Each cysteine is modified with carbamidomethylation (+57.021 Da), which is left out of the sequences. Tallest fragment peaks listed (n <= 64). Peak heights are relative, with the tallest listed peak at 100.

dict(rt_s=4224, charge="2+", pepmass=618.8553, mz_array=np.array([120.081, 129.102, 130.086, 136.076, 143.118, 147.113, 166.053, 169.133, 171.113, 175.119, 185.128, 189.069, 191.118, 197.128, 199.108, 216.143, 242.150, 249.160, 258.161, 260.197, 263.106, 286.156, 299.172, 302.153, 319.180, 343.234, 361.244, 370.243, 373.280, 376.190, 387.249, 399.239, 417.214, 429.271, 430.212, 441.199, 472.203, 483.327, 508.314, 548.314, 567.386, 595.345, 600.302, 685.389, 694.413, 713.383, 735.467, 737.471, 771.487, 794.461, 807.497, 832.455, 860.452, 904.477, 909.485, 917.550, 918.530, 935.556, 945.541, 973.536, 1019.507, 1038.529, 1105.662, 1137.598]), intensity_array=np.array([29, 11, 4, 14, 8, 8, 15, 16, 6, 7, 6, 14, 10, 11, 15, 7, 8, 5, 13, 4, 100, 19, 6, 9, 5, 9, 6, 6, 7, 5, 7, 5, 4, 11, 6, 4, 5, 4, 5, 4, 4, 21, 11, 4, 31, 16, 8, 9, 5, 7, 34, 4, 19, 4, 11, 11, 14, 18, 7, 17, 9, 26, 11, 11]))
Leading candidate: MGLQIVSFTIK (prob. 0.99)
PTMs: none
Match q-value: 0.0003
Observed mass: 1235.696 Da
Order taken from the database: none
Identified fragments: [(120.08, "imm(F)"), (129.10, "y(1)-H2O+"), (130.09, "y(1)-NH3+"), (147.11, "y(1)+"), (189.07, "b(2)+"), (260.20, "y(2)+"), (299.17, "int GLQ"), (302.15, "b(3)+"), (343.23, "y(3)-H2O+"), (361.24, "y(3)+"), (430.21, "b(4)+"), (508.31, "y(4)+"), (595.35, "y(5)+"), (694.41, "y(6)+"), (807.50, "y(7)+"), (917.55, "y(8)-H2O+"), (918.53, "y(8)-NH3+"), (935.56, "y(8)+"), (1105.66, "y(10)+")]

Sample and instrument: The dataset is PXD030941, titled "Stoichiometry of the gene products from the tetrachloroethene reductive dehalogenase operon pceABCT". The digest was prepared with trypsin. Tandem mass spectra were obtained on Orbitrap Exploris 480.